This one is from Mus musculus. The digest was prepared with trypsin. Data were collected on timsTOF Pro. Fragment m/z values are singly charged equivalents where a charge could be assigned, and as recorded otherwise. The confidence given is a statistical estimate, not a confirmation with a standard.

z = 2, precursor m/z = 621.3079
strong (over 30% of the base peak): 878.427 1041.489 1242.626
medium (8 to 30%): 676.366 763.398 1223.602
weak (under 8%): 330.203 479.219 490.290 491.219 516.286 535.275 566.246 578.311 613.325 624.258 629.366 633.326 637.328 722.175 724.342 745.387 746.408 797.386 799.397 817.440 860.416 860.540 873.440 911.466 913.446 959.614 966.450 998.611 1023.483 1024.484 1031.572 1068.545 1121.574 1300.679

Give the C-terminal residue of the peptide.
K = lysine.

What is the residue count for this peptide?
9 residues long.

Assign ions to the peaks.
490.290 y3 +K[+86.0368]EK | 676.366 y4 +W | 763.398 y5 +S | 878.427 y6 +D | 1041.489 y7 +Y | 479.219 b4 | 566.246 b5 +S | 966.450 b7 +WK[+86.0368] | 745.387 y5-H2O | 860.416 y6-H2O | 1023.483 y7-H2O

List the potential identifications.
SLYDSWK[+86.0368]EK
Est. probability: 85%